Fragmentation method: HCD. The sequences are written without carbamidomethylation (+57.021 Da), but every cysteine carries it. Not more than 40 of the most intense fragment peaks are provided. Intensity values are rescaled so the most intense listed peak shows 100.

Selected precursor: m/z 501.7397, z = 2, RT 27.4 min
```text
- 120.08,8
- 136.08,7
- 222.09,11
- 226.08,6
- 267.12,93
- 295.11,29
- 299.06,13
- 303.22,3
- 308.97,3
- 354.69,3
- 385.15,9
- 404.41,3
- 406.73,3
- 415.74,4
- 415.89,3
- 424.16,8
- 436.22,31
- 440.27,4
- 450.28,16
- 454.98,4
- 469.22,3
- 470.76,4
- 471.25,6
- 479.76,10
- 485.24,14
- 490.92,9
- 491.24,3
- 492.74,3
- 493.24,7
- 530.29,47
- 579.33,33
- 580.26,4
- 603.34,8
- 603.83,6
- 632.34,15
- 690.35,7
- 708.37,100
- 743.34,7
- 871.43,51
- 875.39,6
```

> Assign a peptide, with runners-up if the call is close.
MYEEFRK (0.98)

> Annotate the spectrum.
303.22  y2
450.28  y3
579.33  y4
708.37  y5
354.69  y5(2+)
871.43  y6
436.22  y6(2+)
295.11  b2
424.16  b3
690.35  y5-H2O
267.12  a2
120.08  Imm-F
136.08  Imm-Y

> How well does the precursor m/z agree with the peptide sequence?
Calculation gives m/z 501.7393, hence an error of +0.8 ppm.

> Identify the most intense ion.
The annotation at m/z 708.37 is y5, which stands for the last 5 residues (EEFRK), charge 1+.

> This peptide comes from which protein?
Ectonucleotide pyrophosphatase/phosphodiesterase family member 3 (ENPP3, O14638), residues 717 to 723.